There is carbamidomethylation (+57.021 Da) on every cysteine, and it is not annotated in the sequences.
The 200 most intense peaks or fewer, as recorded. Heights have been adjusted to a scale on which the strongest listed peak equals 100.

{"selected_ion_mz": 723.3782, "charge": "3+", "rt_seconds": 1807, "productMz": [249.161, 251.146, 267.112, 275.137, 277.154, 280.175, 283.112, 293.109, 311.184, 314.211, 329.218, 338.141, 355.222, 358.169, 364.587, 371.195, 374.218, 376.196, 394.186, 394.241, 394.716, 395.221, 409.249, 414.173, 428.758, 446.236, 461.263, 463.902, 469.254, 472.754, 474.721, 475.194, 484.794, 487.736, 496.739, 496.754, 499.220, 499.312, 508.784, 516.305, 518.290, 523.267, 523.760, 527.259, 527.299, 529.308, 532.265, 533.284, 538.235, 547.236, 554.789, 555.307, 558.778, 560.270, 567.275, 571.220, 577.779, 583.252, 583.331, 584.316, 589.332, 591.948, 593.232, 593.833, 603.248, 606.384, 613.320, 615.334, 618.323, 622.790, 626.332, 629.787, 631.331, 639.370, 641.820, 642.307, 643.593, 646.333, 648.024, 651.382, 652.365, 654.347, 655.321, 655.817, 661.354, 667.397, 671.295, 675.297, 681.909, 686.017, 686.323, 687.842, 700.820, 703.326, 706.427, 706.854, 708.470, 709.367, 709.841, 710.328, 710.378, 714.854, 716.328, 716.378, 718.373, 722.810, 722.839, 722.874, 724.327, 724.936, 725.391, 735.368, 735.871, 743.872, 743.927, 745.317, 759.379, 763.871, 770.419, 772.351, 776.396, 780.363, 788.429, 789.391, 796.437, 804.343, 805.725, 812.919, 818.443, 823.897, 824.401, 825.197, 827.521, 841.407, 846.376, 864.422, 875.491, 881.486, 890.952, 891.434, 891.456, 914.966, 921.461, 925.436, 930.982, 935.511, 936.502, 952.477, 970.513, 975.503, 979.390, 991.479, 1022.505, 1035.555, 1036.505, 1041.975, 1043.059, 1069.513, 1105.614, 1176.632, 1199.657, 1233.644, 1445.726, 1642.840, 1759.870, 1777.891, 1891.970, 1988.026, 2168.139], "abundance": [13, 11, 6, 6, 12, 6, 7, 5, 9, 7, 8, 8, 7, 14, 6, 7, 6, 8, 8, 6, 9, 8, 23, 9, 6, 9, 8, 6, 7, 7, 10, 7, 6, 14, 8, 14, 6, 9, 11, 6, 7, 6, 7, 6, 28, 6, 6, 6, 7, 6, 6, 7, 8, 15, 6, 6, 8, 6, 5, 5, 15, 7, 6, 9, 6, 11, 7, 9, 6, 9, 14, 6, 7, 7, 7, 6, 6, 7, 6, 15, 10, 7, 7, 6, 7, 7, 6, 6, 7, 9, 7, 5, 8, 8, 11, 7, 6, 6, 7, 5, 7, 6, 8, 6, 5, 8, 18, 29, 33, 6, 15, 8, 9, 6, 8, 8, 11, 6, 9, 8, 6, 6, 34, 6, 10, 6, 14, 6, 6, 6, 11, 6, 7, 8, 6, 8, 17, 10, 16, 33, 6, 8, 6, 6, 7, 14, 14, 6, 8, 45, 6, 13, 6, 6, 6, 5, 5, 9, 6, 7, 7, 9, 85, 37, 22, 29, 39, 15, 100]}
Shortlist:
#1 IYIHSYNTAAVFHELVYK (confidence 0.90)
Mods: none; Formula: C104H150N24O27; Theoretical neutral mass: 2167.1102 Da; Backbone bonds with an ion: 10 of 17; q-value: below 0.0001; Protein match: Serine/threonine-protein kinase TBK1 (Tbk1, Q9WUN2); Residues: 324-341; Protein's organism: Mus musculus; Order not fixed by the main ion series: I1-Y2, I3-H4, S5-N7, A10-V11, V16-K18
Peaks accounted for: 1891.97 y16, 788.43 y6, 891.43 b7, 527.30 b4, 409.25 y3, 1759.87 b15, 651.38 y5, 487.74 b8-18^2, 935.51 y7, 358.17 int. NTAA, 249.16 a2, 277.15 b2, 824.40 b14^2 isotope, 508.78 y8-18^2, 759.38 b13^2, 414.17 int. FHE, 770.42 y6-18, 1233.64 b11, 394.72 y6^2, 395.22 y6^2 isotope, 558.78 b10-18^2, 496.74 b8^2, 1176.63 y10, 631.33 y16^3, 523.76 b9-17^2, 1105.61 y9, 523.27 b9-18^2, 823.90 b14^2, 921.46 b16-17^2, 532.27 b9^2, 527.26 int. FHEL, 687.84 y12-17^2

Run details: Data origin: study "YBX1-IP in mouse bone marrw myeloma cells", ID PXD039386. Sample origin: Mus musculus. Proteins interacting with YBX1 were immunoprecipitated from total lysate of mouse bone marrow myeloma cells using a YBX1 antibody and identified by mass spectrometry. Sample conditions: material: bone marrow myeloma cells; treatment: immunoprecipitation with anti-YBX1 antibody; extract: YBX1 immunoprecipitate, in-gel trypsin digest. Protein cleavage by trypsin. Recorded with CID fragmentation (instrument: Q Exactive HF).